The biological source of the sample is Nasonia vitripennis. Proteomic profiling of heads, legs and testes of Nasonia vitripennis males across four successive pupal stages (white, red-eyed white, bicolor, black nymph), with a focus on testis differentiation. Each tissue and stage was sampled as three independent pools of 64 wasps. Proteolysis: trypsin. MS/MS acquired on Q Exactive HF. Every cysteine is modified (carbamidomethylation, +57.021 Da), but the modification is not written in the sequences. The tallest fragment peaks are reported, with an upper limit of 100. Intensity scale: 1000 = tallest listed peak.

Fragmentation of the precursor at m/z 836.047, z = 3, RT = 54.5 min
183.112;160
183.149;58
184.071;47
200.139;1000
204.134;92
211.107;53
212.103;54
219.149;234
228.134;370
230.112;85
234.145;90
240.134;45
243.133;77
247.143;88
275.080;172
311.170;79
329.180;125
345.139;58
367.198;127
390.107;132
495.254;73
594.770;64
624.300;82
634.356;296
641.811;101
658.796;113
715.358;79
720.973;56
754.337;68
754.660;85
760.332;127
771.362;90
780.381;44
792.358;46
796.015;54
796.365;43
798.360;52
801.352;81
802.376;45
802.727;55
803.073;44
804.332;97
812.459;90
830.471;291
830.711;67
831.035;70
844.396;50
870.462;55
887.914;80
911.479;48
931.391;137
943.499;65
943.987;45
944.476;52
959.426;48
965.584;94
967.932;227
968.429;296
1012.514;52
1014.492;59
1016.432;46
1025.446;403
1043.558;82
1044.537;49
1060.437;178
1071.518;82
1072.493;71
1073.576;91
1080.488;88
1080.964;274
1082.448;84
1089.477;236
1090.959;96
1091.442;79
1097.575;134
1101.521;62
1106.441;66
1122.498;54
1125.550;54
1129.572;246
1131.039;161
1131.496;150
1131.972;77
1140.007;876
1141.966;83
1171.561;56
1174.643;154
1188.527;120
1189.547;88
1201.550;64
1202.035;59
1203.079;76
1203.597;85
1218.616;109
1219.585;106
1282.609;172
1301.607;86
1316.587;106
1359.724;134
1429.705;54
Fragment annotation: {"204.13": "y2 +GK", "367.20": "y3 +Y", "495.25": "y4 +Q", "624.30": "y5 +E", "771.36": "y6 +F", "931.39": "y7 +C", "1060.44": "y8 +E", "1188.53": "y9 +K", "594.77": "y9++", "1301.61": "y10 +L", "1429.71": "y11 +K", "715.36": "y11++", "844.40": "y13++ +EE", "887.91": "y14++ +S", "967.93": "y15++ +C", "1025.45": "y16++ +D", "1089.48": "y17++ +Q", "1140.01": "y18++ +T", "760.33": "y18+++", "228.13": "b2 +NL", "329.18": "b3 +T", "754.34": "y6-NH3", "959.43": "y15-NH3++", "1016.43": "y16-H2O++", "1080.96": "y17-NH3++", "1131.50": "y18-NH3++", "211.11": "b2-NH3", "311.17": "b3-H2O", "200.14": "a2", "212.10": "internal TQ-H2O", "230.11": "internal TQ", "345.14": "internal TQD", "968.43": "y15++ M+1"}
Peptide call: NLTQDCSEEKLKECFEQYGK
Confidence in the match: near certain
Also possible: n/a
Formula: C105H164N28O39S2 | Calculated monoisotopic mass: 2505.1152 Da | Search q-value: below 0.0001